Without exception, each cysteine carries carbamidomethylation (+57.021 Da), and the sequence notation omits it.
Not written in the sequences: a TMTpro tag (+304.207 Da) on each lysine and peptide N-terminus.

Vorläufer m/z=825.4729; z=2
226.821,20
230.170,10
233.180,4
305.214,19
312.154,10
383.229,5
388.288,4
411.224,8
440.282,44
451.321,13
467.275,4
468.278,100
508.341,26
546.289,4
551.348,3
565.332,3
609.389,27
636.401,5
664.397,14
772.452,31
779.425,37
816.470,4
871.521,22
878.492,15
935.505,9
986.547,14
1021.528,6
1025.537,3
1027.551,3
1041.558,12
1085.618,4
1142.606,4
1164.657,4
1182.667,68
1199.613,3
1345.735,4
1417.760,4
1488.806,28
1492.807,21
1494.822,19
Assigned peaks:
451.32 y1
508.34 y2
609.39 y3
772.45 y4
871.52 y5
986.55 y6
1085.62 y7
1182.67 y8
468.28 b1
565.33 b2
664.40 b3
779.43 b4
878.49 b5
1041.56 b6
1142.61 b7
1164.66 y8-H2O
440.28 a1
636.40 a3
816.47 parent-H2O++
312.15 internal PVD
411.22 internal PVDV
305.21 whole tag
Likeliest peptide: YPVDVYTGK, 99%
Elemental formula: C65[13C]14H122N12[15N]4O21; Theoretical neutral mass: 1648.9322 Da; Precursor error: -0.5 ppm; Cleavages seen: 8 of 8; Observed mass: 1648.931 Da

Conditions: Digestion protease: trypsin. Which instrument? Orbitrap Fusion Lumos.